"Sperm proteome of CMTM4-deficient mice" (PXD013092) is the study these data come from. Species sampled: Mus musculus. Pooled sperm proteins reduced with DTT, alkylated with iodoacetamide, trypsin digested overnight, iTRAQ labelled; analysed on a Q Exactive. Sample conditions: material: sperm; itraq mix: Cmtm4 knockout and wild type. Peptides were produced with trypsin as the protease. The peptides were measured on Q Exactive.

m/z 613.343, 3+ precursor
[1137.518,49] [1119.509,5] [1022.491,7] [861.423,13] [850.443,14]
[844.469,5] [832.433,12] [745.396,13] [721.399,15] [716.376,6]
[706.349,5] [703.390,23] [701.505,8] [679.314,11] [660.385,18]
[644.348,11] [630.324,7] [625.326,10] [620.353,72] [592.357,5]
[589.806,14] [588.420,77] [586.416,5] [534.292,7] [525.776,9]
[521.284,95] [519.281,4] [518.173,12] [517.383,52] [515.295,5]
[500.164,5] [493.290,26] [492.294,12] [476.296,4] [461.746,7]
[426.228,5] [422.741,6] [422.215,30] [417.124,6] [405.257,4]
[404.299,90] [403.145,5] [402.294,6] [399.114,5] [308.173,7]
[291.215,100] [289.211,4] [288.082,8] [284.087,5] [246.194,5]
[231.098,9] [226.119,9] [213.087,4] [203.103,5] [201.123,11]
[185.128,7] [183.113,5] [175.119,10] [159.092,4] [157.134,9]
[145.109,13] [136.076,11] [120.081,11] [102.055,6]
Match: (itraq4)-YNVVTEGN(deam)DIALLK(itraq4) - near certain, 98%
Theoretical neutral mass: 1837.0077 Da
Intensity explained: 75%
Species: Mus musculus
Measured neutral mass: 1837.007 Da
Order not fixed by the main ion series: G7-N8
Peak identities:
* 291.215 = y1
* 404.299 = y2
* 517.383 = y3
* 588.420 = y4
* 701.505 = y5
* 308.173 = b1
* 422.215 = b2
* 521.284 = b3
* 620.353 = b4
* 721.399 = b5
* 850.443 = b6
* 1022.491 = b8
* 1137.518 = b9
* 703.390 = b5-H2O
* 832.433 = b6-H2O
* 1119.509 = b9-H2O
* 493.290 = a3
* 592.357 = a4
* 157.134 = internal IA-CO
* 183.113 = internal VT-H2O
* 185.128 = internal IA
* 201.123 = internal VT
* 203.103 = internal TE-CO
* 213.087 = internal TE-H2O
* 231.098 = internal TE
* 288.082 = internal GN(deam)D
* 403.145 = internal TEGN(deam)
* 417.124 = internal EGN(deam)D
* 102.055 = E immonium
* 136.076 = Y immonium
* 145.109 = intact tag